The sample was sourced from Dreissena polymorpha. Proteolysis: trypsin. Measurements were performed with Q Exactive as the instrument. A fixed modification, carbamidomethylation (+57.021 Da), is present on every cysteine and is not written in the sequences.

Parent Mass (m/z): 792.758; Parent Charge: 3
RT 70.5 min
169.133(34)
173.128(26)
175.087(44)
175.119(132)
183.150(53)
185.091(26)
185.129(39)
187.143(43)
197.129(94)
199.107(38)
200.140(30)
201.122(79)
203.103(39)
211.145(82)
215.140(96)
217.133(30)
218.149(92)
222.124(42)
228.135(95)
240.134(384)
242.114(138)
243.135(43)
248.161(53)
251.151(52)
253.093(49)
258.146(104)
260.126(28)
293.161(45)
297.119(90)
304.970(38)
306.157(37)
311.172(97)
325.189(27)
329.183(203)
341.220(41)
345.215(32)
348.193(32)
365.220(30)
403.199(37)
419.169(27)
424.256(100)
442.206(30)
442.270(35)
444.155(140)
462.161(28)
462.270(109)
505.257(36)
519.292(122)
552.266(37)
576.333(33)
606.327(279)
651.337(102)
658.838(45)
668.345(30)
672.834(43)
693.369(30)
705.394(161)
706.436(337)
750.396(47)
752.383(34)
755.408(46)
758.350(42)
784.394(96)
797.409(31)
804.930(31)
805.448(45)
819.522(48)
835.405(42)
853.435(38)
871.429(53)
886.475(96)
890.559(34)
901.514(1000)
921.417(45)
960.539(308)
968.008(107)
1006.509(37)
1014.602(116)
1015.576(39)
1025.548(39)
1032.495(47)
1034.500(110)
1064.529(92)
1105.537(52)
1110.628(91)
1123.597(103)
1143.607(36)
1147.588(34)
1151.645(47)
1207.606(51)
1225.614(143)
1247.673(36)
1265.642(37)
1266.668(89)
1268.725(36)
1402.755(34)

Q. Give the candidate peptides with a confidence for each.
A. EKALYYGATLDHLPVVSGPFAK, probability 99%

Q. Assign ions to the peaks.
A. 901.514 -> y9; 240.134 -> b2-H2O; 606.327 -> y6; 329.183 -> b3; 705.394 -> y7; 1225.614 -> b11; 242.114 -> SGP internal; 519.292 -> y5; 1014.602 -> y10; 462.270 -> y4; 968.008 -> y18^2+; 258.146 -> b2; 424.256 -> b4-H2O; 311.172 -> b3-H2O; 886.475 -> y17^2+; 215.140 -> TL internal; 197.129 -> PV internal; 218.149 -> y2; 1266.668 -> y12; 211.145 -> LP internal; 201.122 -> y2-NH3; 183.150 -> LP-CO internal; 251.151 -> HL internal; 1207.606 -> b11-H2O; 253.093 -> DH internal; 750.396 -> b6-H2O; 1151.645 -> y11; 187.143 -> TL-CO internal; 672.834 -> b12-H2O^2+; 185.129 -> AL internal; 442.270 -> b4; 169.133 -> PV-CO internal; 576.333 -> y11^2+; 348.193 -> y3-NH3; 804.930 -> y16^2+; 200.140 -> y2-H2O; 365.220 -> y3

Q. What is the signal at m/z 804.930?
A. m/z 804.930 is identified as y16^2+, representing the last 16 residues (GATLDHLPVVSGPFAK), charge 2+.

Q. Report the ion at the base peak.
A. For m/z 901.514, the assignment is y9: the last 9 residues (PVVSGPFAK), charge 1+.

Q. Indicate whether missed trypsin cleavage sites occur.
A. 1 left uncut: after K2.